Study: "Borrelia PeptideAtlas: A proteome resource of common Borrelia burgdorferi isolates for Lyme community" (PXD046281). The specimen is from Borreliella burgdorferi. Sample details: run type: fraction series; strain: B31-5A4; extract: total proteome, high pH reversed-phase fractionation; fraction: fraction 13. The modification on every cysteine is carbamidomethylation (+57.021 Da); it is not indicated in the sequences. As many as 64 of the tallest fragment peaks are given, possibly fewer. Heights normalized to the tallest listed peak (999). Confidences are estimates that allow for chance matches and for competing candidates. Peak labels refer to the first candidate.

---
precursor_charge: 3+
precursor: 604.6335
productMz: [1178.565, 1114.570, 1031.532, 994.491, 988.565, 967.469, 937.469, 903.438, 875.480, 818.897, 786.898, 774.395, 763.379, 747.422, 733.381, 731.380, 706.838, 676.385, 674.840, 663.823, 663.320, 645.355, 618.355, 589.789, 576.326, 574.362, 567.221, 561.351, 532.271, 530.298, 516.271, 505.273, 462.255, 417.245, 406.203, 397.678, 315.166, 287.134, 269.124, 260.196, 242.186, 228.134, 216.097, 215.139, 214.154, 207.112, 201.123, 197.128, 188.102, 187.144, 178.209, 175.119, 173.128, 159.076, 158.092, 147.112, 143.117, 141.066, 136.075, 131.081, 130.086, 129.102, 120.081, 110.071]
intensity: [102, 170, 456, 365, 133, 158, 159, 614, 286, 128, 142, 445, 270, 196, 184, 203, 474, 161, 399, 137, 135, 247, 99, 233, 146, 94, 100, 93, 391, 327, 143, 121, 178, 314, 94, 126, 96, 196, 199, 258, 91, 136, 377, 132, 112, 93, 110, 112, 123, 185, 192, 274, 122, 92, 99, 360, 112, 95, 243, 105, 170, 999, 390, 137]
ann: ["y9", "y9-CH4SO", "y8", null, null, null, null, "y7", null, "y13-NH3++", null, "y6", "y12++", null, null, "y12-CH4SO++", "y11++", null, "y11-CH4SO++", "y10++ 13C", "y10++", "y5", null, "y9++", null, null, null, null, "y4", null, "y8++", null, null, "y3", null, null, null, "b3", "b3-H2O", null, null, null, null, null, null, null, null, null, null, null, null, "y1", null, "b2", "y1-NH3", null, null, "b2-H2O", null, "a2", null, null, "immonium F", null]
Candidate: ASQISFM[+15.9949]KEEIDLER, 99%
Mass error: +0.9 ppm
Backbone bonds with an ion: 12 of 14
Residues the ladder does not order: A1-S2, L13-E14